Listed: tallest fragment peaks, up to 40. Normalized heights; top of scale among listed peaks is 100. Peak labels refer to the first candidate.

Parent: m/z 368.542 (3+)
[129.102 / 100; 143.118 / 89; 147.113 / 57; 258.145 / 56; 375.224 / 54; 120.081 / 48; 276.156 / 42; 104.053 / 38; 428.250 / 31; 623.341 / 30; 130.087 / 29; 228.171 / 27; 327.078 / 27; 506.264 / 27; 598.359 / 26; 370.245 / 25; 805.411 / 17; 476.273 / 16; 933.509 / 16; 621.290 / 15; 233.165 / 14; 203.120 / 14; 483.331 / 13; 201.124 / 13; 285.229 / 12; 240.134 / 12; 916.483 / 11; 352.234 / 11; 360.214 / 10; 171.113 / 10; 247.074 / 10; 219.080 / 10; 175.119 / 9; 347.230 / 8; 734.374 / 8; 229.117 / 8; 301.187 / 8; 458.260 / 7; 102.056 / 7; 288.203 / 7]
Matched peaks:
m/z 147.113: y1
m/z 276.156: y2
m/z 375.224: y3
m/z 506.264: y4
m/z 621.290: y5
m/z 734.374: y6
m/z 805.411: y7
m/z 933.509: y8
m/z 171.113: b2
m/z 370.245: b4
m/z 483.331: b5
m/z 598.359: b6
m/z 129.102: y1-H2O
m/z 130.087: y1-NH3
m/z 258.145: y2-H2O
m/z 916.483: y8-NH3
m/z 352.234: b4-H2O
m/z 233.165: b5-H2O^2+
m/z 143.118: a2
m/z 201.124: internal LD-CO
m/z 219.080: internal DM-CO
m/z 229.117: internal LD
m/z 247.074: internal DM
m/z 428.250: internal KALD
m/z 102.056: E immonium
m/z 104.053: M immonium
Peptide: GIKALDMVEK (very high, 99%)
Calculated monoisotopic mass: 1102.6056 Da; Explained intensity: 76%; Protein match: Sodium stibogluconate resistance protein (Tb07.27E10.660, Q57ZF5); Protein's organism: Trypanosoma brucei; Residues whose order the peaks leave open: G1-I2

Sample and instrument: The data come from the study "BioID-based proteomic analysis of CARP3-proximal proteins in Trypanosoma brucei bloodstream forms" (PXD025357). The sample originates from Trypanosoma brucei. Conditions of this sample: material: cells; time: bloodstream form. The digestion used trypsin. Data acquired on Q Exactive. Fragments with a clear isotope pattern were recalculated as singly charged ions.